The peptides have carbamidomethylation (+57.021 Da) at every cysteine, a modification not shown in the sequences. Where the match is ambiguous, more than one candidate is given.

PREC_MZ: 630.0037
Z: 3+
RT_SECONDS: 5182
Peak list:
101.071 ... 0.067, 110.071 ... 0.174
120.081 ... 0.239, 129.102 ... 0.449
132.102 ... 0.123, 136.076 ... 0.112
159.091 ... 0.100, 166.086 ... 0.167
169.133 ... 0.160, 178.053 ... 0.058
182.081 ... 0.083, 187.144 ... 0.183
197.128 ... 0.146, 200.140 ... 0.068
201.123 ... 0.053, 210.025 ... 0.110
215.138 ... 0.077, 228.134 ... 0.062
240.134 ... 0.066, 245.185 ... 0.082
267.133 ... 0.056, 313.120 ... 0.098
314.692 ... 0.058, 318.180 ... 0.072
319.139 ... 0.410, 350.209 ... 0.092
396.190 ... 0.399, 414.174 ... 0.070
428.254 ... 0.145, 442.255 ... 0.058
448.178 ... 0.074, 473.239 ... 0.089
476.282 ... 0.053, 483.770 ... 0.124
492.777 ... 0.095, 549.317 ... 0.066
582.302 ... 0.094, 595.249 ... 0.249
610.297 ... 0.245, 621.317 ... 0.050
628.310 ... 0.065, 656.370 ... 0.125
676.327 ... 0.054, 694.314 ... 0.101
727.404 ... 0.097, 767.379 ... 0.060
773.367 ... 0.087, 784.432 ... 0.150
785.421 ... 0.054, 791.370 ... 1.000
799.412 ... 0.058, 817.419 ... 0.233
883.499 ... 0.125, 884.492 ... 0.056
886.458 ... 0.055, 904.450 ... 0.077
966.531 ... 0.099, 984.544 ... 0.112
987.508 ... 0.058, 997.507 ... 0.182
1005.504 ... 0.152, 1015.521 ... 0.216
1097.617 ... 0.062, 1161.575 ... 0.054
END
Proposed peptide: AKKDNVAGVTLPVFEHY
Reliability: almost certain
Modifications: none
Elemental formula: C87H134N22O25
Mass error: +0.1 ppm
Explained intensity: 66%
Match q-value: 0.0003
Taxon: Homo sapiens
Termini: one end was not made by the enzyme
Residues the ladder does not order: A1-K2, K3-V6
Fragment assignments:
791.370: y6+
319.139: y2+
396.190: y6++
595.249: y4+
610.297: internal PVFEH
120.081: imm. F
187.144: internal TL-CO
110.071: imm. H
169.133: internal PV-CO
1005.504: y8+
784.432: b8+
197.128: internal PV
656.370: b6+
883.499: b9+
483.770: b10-H2O++
136.076: imm. Y
984.544: b10+
694.314: y5+
966.531: b10-H2O+
727.404: b7+
492.777: b10++
473.239: internal PVFE
773.367: y6-H2O+
182.081: y1+
215.138: internal TL
904.450: y7+
448.178: y3+
414.174: internal FEH
200.140: b2+
549.317: b11++
228.134: internal VAG
1097.617: b11+
442.255: b9++
987.508: y8-H2O+
886.458: y7-H2O+
785.421: b15++
1161.575: y10+
201.123: internal VT

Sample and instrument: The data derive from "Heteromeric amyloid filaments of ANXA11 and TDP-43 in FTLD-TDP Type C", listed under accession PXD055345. This sample is of Homo sapiens origin. Sample conditions: material: prefrontal cortex, sarkosyl-insoluble filament extract; clinical group: FTLD-TDP type C; extract: sarkosyl-insoluble, chymotrypsin digest; fraction: 1. Proteins were digested with chymotrypsin. Fragment spectra were generated by HCD and measured on Q Exactive Plus.